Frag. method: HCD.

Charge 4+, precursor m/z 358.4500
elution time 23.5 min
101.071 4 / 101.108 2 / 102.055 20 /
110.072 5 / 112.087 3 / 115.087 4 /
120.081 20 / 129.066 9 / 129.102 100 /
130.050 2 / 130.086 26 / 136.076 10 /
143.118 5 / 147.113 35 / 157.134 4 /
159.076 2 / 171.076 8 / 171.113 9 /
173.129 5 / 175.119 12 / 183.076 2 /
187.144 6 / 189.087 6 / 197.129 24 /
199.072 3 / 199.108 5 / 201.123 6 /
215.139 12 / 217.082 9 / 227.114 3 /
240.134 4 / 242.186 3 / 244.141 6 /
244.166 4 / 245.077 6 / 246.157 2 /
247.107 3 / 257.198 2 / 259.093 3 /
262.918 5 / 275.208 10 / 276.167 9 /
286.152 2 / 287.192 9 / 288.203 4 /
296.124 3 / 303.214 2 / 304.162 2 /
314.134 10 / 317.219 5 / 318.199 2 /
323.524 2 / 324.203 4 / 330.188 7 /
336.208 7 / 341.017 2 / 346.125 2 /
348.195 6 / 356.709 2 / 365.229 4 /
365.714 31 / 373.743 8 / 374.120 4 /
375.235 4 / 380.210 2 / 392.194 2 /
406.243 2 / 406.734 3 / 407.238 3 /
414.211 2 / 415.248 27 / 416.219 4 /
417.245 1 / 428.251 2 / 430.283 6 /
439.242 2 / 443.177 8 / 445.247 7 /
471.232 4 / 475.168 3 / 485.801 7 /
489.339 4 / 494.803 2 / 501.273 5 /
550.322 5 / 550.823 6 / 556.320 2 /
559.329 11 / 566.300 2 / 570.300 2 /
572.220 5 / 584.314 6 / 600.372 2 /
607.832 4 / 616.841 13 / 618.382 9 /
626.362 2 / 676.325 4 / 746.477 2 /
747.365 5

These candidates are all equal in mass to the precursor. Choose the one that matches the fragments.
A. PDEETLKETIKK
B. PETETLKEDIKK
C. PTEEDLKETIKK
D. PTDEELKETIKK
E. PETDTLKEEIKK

(D)
A count of matched b and y ions gives 10 for A, 3 for B, 12 for C, 16 for D and 5 for E.

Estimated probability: 99%
Fragment annotation: 129.102 y1-H2O; 147.113 y1; 130.086 y1-NH3; 102.055 imm. E; 616.841 y10^2; 559.329 y9^2; 314.134 b3; 275.208 y2; 171.113 a2; 618.382 y5; 287.192 y7^3; 373.743 y6^2; 443.177 b4; 485.801 y8-H2O^2; 445.247 y11^3; 430.283 y7^2; 550.823 y9-H2O^2+i; 550.322 y9-H2O^2; 572.220 b5; 199.108 b2; 489.339 y4; 374.120 int(DEE); 607.832 y10-H2O^2; 365.229 y6-NH3^2; 296.124 b3-H2O; 475.168 int(TDEE); 101.108 imm. K; 746.477 y6; 257.198 y2-H2O; 346.125 int(TDE); 494.803 y8^2; 600.372 y5-H2O